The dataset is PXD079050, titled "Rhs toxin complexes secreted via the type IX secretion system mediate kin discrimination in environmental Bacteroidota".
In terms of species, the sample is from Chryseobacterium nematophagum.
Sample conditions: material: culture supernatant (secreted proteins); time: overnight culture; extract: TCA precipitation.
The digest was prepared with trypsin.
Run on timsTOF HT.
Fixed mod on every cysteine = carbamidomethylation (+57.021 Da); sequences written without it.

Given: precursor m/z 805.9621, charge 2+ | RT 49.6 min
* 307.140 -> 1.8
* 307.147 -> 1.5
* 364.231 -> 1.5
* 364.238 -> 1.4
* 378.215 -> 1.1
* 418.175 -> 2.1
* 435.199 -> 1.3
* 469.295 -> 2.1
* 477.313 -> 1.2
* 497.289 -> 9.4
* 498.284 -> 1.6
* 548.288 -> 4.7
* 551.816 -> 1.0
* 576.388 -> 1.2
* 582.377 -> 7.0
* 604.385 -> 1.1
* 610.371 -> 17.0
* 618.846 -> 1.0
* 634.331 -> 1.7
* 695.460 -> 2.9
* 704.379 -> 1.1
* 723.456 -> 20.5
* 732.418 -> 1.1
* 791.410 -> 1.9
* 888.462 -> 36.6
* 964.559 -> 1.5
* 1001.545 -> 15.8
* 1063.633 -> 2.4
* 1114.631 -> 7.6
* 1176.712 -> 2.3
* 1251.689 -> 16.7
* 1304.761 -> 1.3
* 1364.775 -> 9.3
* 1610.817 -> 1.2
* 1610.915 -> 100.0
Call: FVLHLLPSGVLQCK - 0.99
Mods: only the fixed ones
Molecular formula: C75H123N19O18S
Monoisotopic mass: 1609.9014 Da
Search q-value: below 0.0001
From protein: Adenylosuccinate synthetase (purA, A0A3M7L9B8)
Protein positions: 50-63
Protein's organism: Chryseobacterium nematophagum
Observed mass: 1609.910 Da
Order not fixed by the main ion series: C13-K14
Matched peaks:
* 307.140 -> 1.8 ?
* 307.147 -> 1.5 y2
* 364.231 -> 1.5 ?
* 364.238 -> 1.4 ?
* 378.215 -> 1.1 ?
* 418.175 -> 2.1 y3-NH3
* 435.199 -> 1.3 y3
* 469.295 -> 2.1 a4
* 477.313 -> 1.2 ?
* 497.289 -> 9.4 b4
* 498.284 -> 1.6 ?
* 548.288 -> 4.7 y4
* 551.816 -> 1.0 ?
* 576.388 -> 1.2 ?
* 582.377 -> 7.0 a5
* 604.385 -> 1.1 ?
* 610.371 -> 17.0 b5
* 618.846 -> 1.0 ?
* 634.331 -> 1.7 ?
* 695.460 -> 2.9 a6
* 704.379 -> 1.1 y6
* 723.456 -> 20.5 b6
* 732.418 -> 1.1 y13++
* 791.410 -> 1.9 y7
* 888.462 -> 36.6 y8
* 964.559 -> 1.5 b9
* 1001.545 -> 15.8 y9
* 1063.633 -> 2.4 b10
* 1114.631 -> 7.6 y10
* 1176.712 -> 2.3 b11
* 1251.689 -> 16.7 y11
* 1304.761 -> 1.3 b12
* 1364.775 -> 9.3 y12
* 1610.817 -> 1.2 ?
* 1610.915 -> 100.0 precursor